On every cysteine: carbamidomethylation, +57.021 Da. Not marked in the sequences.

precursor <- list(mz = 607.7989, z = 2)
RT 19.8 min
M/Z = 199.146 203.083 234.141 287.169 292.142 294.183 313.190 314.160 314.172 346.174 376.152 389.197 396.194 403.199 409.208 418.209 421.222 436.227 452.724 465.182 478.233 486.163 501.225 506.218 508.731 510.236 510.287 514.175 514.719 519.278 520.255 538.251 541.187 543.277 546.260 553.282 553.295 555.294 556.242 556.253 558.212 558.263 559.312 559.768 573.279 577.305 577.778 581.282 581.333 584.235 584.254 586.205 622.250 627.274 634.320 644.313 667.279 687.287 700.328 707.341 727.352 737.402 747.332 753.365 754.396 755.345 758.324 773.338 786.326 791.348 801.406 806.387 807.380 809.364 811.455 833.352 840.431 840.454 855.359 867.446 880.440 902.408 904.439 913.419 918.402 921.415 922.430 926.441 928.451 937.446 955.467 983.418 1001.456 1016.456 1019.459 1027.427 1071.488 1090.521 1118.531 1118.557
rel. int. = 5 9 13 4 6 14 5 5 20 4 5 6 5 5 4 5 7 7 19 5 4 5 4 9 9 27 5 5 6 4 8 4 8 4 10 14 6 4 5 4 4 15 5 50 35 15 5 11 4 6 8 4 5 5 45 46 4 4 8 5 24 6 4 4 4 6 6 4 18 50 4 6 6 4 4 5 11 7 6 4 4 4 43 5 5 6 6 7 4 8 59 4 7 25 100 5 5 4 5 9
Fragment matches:
294.18 y2 +FK
409.21 y3 +D
634.32 y5 +PQ
902.41 y7 +MH
1016.46 y8 +N
508.73 y8(2+)
558.26 y9(2+) +V
199.15 b2 +VV
313.19 b3 +N
581.28 b5 +MH
806.39 b7 +PQ
921.42 b8 +D
753.37 y6-18
Candidate sequences:
* VVNMHPQDFK 90%
Modified residues: none; Matched intensity: 14%; Bonds covered: 6 of 9; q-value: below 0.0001; Source protein: Dimethyladenosine transferase 2, mitochondrial (TFB2M, Q9H5Q4); Position in protein: 362-371; Order not shown by the fragments: M4-H5, P6-Q7, F9-K10

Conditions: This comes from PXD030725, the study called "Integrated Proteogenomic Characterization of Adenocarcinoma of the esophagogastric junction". Sample from Homo sapiens. Conditions of this sample: material: esophagogastric junction tissue. Digestion was done with trypsin. Acquired on autoflex.